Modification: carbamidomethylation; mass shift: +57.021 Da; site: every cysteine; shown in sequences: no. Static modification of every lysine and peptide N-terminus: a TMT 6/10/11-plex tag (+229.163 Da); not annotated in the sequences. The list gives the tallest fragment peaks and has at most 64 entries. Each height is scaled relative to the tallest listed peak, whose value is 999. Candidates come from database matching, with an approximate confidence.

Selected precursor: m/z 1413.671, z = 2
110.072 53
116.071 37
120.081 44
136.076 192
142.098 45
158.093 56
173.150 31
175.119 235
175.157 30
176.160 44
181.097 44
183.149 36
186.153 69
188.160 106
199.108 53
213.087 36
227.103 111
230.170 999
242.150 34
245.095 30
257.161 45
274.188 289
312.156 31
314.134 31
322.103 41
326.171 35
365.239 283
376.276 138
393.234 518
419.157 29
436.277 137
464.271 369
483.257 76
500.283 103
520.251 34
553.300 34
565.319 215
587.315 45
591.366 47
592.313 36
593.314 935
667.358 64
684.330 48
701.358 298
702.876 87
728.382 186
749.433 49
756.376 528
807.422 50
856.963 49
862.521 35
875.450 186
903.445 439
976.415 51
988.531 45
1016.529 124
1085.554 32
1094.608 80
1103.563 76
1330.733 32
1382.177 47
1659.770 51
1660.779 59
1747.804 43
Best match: YAEYFISPM(+15.99)LQYVCDNSPEVR
Posterior probability: 99%
Calculated mass: 2825.3243 Da | Backbone bonds with an ion: 13 of 20 | Source protein: Importin-5 (Ipo5, Q8BKC5) | Taxon: Mus musculus | Precursor neutral mass: 2825.327 Da | Order taken from the database: P8-V13, C14-D15, P18-E19
Peak assignments: 230.170 intact tag, 593.314 b3, 756.376 b4, 393.234 b1, 903.445 b5, 464.271 b2, 701.358 y6, 274.188 y2, 365.239 a1, 175.119 y1, 565.319 a3, 136.076 imm. Y, 728.382 a4, 875.450 a5, 436.277 a2, 1016.529 b6, 227.103 int PE, 500.283 y4, 1103.563 b7, 483.257 y4-NH3, 1660.779 y14-CH4SO 13C, 158.093 y1-NH3, 199.108 int PE-CO, 976.415 y8, 1659.770 y14-CH4SO, 684.330 y6-NH3, 587.315 y5, 988.531 a6, 257.161 y2-NH3, 120.081 imm. F, 326.171 int PEV, 242.150 int LQ, 1085.554 b7-H2O, 314.134 int SPE, 245.095 int PM(+15.99)

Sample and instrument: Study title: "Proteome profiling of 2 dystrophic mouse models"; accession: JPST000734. Sampled organism(s): Mus musculus. Experimental condition: strain: C57BL/6 background; material: tibialis anterior muscle; health: mixed: healthy and Duchenne muscular dystrophy models; multiplexed genotypes: wild type, mdx, mdx52 (3 mice each); fraction: IEF fraction 23. Proteolysis: trypsin. Peptides were fragmented with HCD and the spectra were recorded on Q Exactive.